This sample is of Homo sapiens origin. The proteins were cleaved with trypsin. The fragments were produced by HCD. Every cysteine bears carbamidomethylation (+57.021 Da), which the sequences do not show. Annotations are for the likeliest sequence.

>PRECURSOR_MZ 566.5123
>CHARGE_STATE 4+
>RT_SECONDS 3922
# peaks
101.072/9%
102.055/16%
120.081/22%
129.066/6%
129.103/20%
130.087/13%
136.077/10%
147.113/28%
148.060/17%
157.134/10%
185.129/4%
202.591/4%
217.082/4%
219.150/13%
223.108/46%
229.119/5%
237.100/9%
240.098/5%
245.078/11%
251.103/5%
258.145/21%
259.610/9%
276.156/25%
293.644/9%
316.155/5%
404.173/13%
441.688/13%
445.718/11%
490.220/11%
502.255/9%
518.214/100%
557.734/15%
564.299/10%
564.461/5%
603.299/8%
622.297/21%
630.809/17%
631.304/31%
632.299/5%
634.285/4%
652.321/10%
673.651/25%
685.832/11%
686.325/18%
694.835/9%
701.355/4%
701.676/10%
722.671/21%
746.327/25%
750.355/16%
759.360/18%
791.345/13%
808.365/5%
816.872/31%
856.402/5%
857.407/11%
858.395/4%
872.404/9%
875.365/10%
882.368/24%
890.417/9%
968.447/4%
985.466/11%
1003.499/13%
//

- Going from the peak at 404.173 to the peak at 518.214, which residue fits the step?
  The interval measures 114.041 and matches asparagine (N), residue mass 114.043.

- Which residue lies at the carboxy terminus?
  Lysine (K)

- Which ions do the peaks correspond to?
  {"147.11": "y1 +K", "276.16": "y2 +E", "791.35": "y6", "890.42": "y7 +V", "445.72": "y7++", "1003.50": "y8 +L", "502.26": "y8++", "630.81": "y10++ +QE", "694.84": "y11++ +Q", "759.36": "y12++ +E", "816.87": "y13++ +D", "404.17": "b3 +RSC", "202.59": "b3++", "518.21": "b4 +N", "259.61": "b4++", "631.30": "b5 +L", "316.16": "b5++", "746.33": "b6 +D", "875.37": "b7 +E", "129.10": "y1-H2O", "130.09": "y1-NH3", "258.15": "y2-H2O", "872.40": "y7-H2O", "622.30": "y10-NH3++", "685.83": "y11-H2O++", "686.33": "y11-NH3++", "750.36": "y12-H2O++", "808.37": "y13-NH3++", "557.73": "b9-NH3++", "490.22": "a4", "217.08": "internal DE-CO", "229.12": "internal LD", "245.08": "internal DE", "101.07": "Imm-Q", "102.06": "Imm-E"}

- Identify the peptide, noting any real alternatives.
  RSCNLDEQQELVERDDEK
Certainty: 99%

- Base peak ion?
  The identity of the m/z 518.214 peak is b4: the first 4 residues (RSCN), charge 1+.

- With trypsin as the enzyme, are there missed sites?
  The sequence shows 2: after R1 and R14.

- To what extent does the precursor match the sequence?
  Theoretical m/z 566.5118; mass error +0.8 ppm.

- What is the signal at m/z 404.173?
  The peak at m/z 404.173 is b3: the first 3 residues (RSC), charge 1+.